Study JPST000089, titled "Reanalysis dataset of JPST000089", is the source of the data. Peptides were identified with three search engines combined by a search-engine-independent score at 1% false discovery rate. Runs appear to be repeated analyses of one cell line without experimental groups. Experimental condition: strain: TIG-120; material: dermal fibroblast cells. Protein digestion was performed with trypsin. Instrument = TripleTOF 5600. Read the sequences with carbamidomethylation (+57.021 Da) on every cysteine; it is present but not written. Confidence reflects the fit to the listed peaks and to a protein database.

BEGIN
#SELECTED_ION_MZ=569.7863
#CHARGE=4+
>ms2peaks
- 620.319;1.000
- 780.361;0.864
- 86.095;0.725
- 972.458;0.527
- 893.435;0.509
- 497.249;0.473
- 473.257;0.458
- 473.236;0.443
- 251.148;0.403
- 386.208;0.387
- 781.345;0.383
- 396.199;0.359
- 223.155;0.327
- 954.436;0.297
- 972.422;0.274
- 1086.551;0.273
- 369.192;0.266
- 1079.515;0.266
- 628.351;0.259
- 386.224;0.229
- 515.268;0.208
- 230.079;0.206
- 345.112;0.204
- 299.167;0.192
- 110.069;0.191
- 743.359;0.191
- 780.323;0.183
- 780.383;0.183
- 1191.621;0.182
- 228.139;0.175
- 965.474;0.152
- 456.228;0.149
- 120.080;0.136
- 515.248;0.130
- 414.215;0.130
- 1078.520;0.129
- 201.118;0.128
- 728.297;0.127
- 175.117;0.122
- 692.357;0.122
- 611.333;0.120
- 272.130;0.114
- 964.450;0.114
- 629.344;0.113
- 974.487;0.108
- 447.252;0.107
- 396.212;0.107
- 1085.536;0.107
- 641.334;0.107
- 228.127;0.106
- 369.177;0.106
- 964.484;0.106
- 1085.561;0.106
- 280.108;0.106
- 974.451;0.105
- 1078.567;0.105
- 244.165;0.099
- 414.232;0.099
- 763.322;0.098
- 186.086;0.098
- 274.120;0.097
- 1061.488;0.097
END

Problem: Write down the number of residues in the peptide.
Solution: Its length is 20 residues.

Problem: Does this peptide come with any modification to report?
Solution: Nope.

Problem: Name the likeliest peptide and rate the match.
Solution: HLYTLDGGDIINALCFSPNR
Match confidence: 0.99

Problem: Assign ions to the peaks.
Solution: 86.095 -> imm(L/I) | 110.069 -> imm(H) | 120.080 -> imm(F) | 175.117 -> y1 | 223.155 -> a2 | 228.127 -> y4-18^2+ | 230.079 -> int(DGG) | 251.148 -> b2 | 272.130 -> y2-17 | 369.192 -> y3-17 | 386.208 -> y3 | 386.224 -> a3 | 396.199 -> b3-18 | 414.215 -> b3 | 456.228 -> y4-17 | 473.257 -> y4 | 497.249 -> b4-18 | 515.268 -> b4 | 620.319 -> y5 | 628.351 -> b5 | 692.357 -> b13^2+ | 743.359 -> b6 | 763.322 -> y6-17 | 780.361 -> y6 | 893.435 -> y7 | 954.436 -> b9-18 | 964.450 -> y8 | 972.458 -> b9 | 1061.488 -> y9-17 | 1078.520 -> y9 | 1085.536 -> b10 | 1191.621 -> y10

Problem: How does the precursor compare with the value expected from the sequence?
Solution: Against the calculated m/z of 569.7837, the error is +4.6 ppm.